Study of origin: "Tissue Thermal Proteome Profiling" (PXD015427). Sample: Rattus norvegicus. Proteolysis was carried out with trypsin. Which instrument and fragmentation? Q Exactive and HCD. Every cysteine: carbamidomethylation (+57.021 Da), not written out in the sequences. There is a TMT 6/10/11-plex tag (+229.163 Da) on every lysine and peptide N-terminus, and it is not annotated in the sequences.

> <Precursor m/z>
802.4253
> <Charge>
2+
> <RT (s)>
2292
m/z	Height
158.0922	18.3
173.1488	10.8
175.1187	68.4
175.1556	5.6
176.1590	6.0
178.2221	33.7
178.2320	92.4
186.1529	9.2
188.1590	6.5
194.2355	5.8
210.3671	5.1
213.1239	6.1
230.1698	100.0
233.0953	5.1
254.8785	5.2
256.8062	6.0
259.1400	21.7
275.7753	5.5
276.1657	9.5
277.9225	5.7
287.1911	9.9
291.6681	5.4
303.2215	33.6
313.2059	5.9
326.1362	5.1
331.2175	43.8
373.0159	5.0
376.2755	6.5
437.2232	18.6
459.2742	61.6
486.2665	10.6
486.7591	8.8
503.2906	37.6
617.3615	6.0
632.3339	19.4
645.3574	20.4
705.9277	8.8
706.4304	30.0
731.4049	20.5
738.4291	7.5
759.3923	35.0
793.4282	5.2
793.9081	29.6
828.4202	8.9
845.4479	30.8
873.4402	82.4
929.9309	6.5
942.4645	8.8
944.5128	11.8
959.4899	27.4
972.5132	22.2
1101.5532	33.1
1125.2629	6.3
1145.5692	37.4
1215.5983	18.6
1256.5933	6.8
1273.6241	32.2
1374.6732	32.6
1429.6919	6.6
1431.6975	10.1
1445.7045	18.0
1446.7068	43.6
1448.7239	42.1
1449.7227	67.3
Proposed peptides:
1. TQWNNVENLTR (high)
Chemical formula: C66[13C]4H111N20[15N]O22
Calculated mass: 1602.8317 Da
Matched intensity: 61%
Cleavages seen: 10 of 10
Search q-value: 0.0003
Taxon: Rattus norvegicus
Residues whose order the peaks leave open: none
Labelled peaks: 158.09 (y1-NH3) | 175.12 (y1) | 230.17 (cleaved tag) | 259.14 (y2-NH3) | 276.17 (y2) | 303.22 (a1) | 331.22 (b1) | 459.27 (b2) | 486.27 (y4-NH3) | 503.29 (y4) | 617.36 (a3) | 632.33 (y5) | 645.36 (b3) | 731.40 (y6) | 759.39 (b4) | 793.91 (precursor-NH3++) | 828.42 (y7-NH3) | 845.45 (y7) | 873.44 (b5) | 942.46 (y8-NH3) | 944.51 (a6) | 959.49 (y8) | 972.51 (b6) | 1101.55 (b7) | 1145.57 (y9) | 1215.60 (b8) | 1256.59 (y10-NH3) | 1273.62 (y10)